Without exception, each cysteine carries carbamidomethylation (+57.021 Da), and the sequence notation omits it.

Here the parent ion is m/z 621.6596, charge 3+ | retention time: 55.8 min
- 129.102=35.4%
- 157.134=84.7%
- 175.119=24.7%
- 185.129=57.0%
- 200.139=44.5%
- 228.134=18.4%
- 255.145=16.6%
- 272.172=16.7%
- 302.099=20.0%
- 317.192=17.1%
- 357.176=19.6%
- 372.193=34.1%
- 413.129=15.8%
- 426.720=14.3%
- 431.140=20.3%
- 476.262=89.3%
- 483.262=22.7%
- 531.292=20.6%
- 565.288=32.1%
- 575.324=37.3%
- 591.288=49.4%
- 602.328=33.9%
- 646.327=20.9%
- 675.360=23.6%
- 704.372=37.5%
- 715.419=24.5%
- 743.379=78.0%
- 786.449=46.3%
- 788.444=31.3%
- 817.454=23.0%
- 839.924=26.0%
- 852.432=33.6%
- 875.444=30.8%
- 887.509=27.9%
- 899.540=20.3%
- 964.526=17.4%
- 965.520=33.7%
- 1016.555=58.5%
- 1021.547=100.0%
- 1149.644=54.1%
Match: LAEDDAVKGFLLDGFPR
Estimated confidence: secure
Modified residues: none
Matched intensity: 50%
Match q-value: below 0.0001
Observed mass: 1861.957 Da
Residues whose order the peaks leave open: E3-V7, G14-F15
What each peak is: 157.134 a2, 175.119 y1, 185.129 b2, 255.145 y2-NH3, 272.172 y2, 302.099 internal-DDA, 431.140 internal-AEDD, 476.262 y4, 575.324 y10(2+), 591.288 y5, 704.372 y6, 817.454 y7, 839.924 y15(2+), 875.444 y16(2+), 964.526 y8, 1021.547 y9, 1149.644 y10
Another precursor seems to contribute: RGPGLEQNLLALAVDAAR (3+, m/z 622.02): 317.192 y3, 531.292 y5, 602.328 y6, 786.449 y8, 852.432 b8, 965.520 b9

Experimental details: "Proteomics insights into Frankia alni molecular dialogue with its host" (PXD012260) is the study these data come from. Origin (species): Frankia alni ACN14a. Conditions of this sample: strain: ACN14a. The protease used was trypsin. For these measurements the instrument was Q Exactive.